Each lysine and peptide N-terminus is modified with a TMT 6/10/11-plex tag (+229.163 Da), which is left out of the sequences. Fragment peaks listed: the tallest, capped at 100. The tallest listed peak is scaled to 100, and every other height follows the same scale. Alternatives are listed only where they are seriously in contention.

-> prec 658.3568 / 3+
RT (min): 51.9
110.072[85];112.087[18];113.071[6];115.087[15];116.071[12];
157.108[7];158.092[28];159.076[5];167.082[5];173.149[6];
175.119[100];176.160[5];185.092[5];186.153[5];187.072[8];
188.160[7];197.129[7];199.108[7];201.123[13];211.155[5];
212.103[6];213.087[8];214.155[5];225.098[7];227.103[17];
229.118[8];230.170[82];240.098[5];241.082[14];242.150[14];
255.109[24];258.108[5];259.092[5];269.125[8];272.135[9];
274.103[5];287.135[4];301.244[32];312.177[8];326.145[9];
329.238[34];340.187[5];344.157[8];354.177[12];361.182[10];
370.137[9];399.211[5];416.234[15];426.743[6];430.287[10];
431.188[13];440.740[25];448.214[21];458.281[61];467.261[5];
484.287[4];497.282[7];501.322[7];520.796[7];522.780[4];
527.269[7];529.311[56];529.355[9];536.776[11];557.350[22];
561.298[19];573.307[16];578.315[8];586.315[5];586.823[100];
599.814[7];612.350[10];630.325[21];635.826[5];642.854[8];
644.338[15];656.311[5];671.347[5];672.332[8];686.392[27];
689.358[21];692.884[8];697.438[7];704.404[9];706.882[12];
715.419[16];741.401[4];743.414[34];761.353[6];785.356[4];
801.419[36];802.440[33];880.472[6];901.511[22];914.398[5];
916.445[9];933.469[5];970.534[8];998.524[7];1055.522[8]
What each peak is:
175.119 → y1 +R
361.182 → y3 +GE
448.214 → y4 +S
561.298 → y5 +I
689.358 → y6 +Q
802.440 → y7 +L
901.511 → y8 +V
529.311 → y9^2 +R
586.823 → y10^2 +D
644.338 → y11^2 +D
329.238 → b1 +V
458.281 → b2 +E
557.350 → b3 +V
686.392 → b4 +E
801.419 → b5 +D
916.445 → b6 +D
536.776 → b7^2 +R
586.315 → b8^2 +V
642.854 → b9^2 +L
706.882 → b10^2 +Q
157.108 → y1-18
158.092 → y1-17
287.135 → y2-17
344.157 → y3-17
431.188 → y4-17
671.347 → y6-18
672.332 → y6-17
520.796 → y9-17^2
578.315 → y10-17^2
635.826 → y11-17^2
1055.522 → b7-17
301.244 → a1
430.287 → a2
529.355 → a3
159.076 → int(GE-28)
187.072 → int(GE)
201.123 → int(IS)
214.155 → int(LQ-28)
229.118 → int(EV)
242.150 → int(LQ)
272.135 → int(DR)
274.103 → int(SGE)
484.287 → int(DRVL)
112.087 → imm(R-17)
230.170 → whole tag
Best match: VEVEDDRVLQISGER
Probability correct: 99%
Mods: only the fixed ones; Calculated monoisotopic mass: 1972.0428 Da; Mass error: +2.9 ppm; Intensity explained: 62%; Cleavages seen: 13 of 14; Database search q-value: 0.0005; Order not fixed by the main ion series: G13-E14

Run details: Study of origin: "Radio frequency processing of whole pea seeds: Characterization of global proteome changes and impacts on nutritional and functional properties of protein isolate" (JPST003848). Sample species: Lathyrus oleraceus subsp. oleraceus. Experimental condition: material: seed protein isolate. The peptides result from digestion with trypsin. Data were collected with HCD fragmentation on Q Exactive.